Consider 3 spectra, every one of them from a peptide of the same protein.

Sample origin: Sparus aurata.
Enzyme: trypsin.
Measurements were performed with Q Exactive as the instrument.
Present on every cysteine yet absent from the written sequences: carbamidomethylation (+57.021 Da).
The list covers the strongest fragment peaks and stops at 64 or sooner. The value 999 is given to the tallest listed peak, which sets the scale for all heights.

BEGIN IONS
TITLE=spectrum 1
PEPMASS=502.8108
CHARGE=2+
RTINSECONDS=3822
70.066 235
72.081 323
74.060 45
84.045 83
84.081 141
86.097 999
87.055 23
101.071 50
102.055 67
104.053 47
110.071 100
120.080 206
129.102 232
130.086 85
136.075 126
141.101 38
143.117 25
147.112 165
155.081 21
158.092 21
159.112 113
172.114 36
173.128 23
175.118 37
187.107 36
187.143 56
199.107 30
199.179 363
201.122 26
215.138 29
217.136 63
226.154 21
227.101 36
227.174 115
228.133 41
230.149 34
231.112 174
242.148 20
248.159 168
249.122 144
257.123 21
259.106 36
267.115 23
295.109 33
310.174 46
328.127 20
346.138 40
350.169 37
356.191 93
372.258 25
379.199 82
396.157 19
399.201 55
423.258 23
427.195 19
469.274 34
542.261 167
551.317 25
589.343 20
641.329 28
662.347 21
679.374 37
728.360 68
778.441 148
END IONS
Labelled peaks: 147.112 is y1 +K, 310.174 is y2 +Y, 423.258 is y3 +I, 551.317 is y4 +Q, 679.374 is y5 +Q, 778.441 is y6 +V, 227.174 is b2 +LI, 129.102 is y1-18, 130.086 is y1-17, 662.347 is y5-17, 199.179 is a2, 228.133 is int(VQ), 242.148 is int(QI), 257.123 is int(QQ), 356.191 is int(VQQ), 469.274 is int(IVQQ), 72.081 is immonium V, 84.045 is immonium Q-17, 84.081 is immonium K-17, 86.097 is immonium L/I, 101.071 is immonium Q, 136.075 is immonium Y
Interpretation: LIVQQIYK
Match confidence: 99%
Looks chimeric with: EFSVYMTK/2 at m/z 502.74, with 248.159 is y2, 379.199 is y3, 542.261 is y4, 641.329 is y5, 728.360 is y6

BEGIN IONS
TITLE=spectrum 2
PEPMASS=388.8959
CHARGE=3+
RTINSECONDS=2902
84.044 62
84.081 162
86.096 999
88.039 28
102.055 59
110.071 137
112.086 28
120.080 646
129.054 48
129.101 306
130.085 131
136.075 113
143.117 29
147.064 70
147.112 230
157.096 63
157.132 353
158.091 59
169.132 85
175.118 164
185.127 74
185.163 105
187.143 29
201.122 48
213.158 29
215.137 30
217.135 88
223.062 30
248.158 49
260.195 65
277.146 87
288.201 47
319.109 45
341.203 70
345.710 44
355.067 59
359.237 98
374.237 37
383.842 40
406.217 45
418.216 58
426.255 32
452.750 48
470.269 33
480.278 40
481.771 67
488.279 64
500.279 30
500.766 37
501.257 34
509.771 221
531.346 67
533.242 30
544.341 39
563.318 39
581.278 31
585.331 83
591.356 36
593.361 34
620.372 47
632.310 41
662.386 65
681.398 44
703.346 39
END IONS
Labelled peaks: 147.112 is y1 +K, 260.195 is y2 +L, 544.341 is y5 +NVA, 681.398 is y6 +H, 341.203 is y6^2+, 426.255 is y8^2+ +GI, 185.127 is b2 +AI, 129.101 is y1-18, 130.085 is y1-17, 481.771 is y9-18^2+, 157.132 is a2, 84.044 is immonium E-18, 84.081 is immonium K-17, 86.096 is immonium L/I, 102.055 is immonium E, 110.071 is immonium H
Interpretation: AIEGIHNVALK
Match confidence: 99%
Looks chimeric with: FNRYPEALR/3 at m/z 389.21, with 175.118 is y1, 288.201 is y2, 359.237 is y3, 418.216 is b3, 488.279 is y4, 581.278 is b4, 585.331 is y5

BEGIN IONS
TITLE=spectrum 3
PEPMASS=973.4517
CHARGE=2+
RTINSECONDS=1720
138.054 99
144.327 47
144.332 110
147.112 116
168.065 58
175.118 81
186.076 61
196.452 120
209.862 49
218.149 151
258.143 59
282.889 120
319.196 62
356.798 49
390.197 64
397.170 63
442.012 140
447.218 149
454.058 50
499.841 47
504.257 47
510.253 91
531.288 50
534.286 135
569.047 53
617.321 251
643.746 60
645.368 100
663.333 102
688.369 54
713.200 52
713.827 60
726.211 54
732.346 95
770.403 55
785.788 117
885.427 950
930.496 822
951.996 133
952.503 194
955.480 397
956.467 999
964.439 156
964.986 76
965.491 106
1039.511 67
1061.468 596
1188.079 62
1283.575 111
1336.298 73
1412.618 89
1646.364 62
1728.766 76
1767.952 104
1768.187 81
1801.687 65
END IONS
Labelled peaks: 147.112 is y1 +K, 218.149 is y2 +A, 319.196 is y3 +T, 534.286 is y6 +GSA, 663.333 is y7 +E, 1061.468 is y11, 770.403 is b6, 885.427 is b7 +D, 1039.511 is b9 +PG, 1283.575 is b11 +ED, 1412.618 is b12 +E, 1728.766 is b16
Interpretation: ILREEEDPGEDEGSATAK
Match confidence: 99%

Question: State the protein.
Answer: NCK interacting protein with SH3 domain (NCKIPSD, A0A671YPU9).

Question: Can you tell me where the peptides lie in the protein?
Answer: AIEGIHNVALK (71-81), ILREEEDPGEDEGSATAK (730-747), LIVQQIYK (752-759).

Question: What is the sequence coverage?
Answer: Residues covered: 37; residues in the protein: 769; coverage: 5%.